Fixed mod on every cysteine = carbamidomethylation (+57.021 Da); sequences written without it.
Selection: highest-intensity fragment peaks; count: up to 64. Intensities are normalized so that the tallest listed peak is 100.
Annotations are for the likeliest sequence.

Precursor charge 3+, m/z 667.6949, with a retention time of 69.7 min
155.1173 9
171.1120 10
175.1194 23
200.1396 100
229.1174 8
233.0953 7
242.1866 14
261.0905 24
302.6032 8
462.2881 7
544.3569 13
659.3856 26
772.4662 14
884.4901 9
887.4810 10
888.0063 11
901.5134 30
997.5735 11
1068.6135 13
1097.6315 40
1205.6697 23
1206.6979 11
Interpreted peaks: y1 175.1194, y3-NH3++ 200.1396, int ID 229.1174, int ME-CO 233.0953, b2 242.1866, int ME 261.0905, y4 544.3569, y5 659.3856, y6 772.4662, y7-NH3 884.4901, y7 901.5134, y9 1097.6315
Putative IDs:
1) LKMEIDSSPVEIDQLKR, 0.90
Formula: C86H149N23O29S | Error: +0.8 ppm | Observed mass: 2000.063 Da

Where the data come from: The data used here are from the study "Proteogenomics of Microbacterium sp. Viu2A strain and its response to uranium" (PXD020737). Organism of origin: Microbacterium sp. Experimental condition: strain: Viu2A. The peptides come from proteins digested with trypsin. The experiment used Q Exactive HF as its mass spectrometer.